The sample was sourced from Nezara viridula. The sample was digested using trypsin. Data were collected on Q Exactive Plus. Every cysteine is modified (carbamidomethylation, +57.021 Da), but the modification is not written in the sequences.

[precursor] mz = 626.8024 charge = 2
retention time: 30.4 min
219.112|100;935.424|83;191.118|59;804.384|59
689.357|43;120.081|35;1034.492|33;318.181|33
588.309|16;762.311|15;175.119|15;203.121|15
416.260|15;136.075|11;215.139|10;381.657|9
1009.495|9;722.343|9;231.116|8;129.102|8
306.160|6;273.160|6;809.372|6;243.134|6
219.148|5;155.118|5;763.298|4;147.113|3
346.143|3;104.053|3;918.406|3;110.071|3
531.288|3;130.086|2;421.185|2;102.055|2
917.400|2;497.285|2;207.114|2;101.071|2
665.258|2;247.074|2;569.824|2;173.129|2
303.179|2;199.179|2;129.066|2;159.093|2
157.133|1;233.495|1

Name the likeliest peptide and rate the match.
AFVMDTGDLQR
Assignment confidence: confident

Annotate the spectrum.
{"101.071": "Imm-Q", "104.053": "Imm-M", "120.081": "Imm-F", "175.119": "y1", "191.118": "a2", "203.121": "int(VM-CO)", "219.112": "b2", "231.116": "int(VM)", "247.074": "int(MD)", "303.179": "y2", "318.181": "b3", "346.143": "int(VMD)", "416.260": "y3", "531.288": "y4", "588.309": "y5", "689.357": "y6", "804.384": "y7", "918.406": "y8-NH3", "935.424": "y8", "1034.492": "y9"}